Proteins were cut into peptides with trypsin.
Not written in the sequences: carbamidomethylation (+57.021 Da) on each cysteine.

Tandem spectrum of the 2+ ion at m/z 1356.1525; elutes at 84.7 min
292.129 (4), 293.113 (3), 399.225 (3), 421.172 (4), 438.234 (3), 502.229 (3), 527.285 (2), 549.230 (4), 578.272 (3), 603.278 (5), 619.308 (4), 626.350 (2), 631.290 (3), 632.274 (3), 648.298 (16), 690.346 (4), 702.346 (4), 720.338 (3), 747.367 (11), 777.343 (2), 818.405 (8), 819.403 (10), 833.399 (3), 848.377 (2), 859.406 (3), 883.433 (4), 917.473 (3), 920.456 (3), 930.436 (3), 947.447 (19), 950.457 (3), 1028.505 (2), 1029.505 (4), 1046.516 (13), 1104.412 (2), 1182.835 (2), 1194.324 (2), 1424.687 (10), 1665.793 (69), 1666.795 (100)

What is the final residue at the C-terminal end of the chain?
Arginine, R.

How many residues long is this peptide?
Residues: 25.

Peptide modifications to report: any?
No.

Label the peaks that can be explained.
[(292.13, "b3"), (293.11, "int. YE"), (399.23, "int. VVAE"), (421.17, "b4"), (438.23, "int. PGSPV"), (549.23, "b5"), (578.27, "y5"), (648.30, "b6"), (747.37, "b7"), (818.41, "b8"), (833.40, "y15^2+"), (947.45, "b9"), (950.46, "y8"), (1028.51, "b10-H2O"), (1046.52, "b10"), (1424.69, "y12"), (1665.79, "y15"), (1666.80, "y15 M+1")]

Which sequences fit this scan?
GAYEQVVAEVPGSPVFMMQLCTAAR 99%

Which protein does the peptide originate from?
Acetyl-CoA carboxylase ACC1 (ACC1, S8FE00), residues 548 to 572.

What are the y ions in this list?
y5, y8, y12 and y15.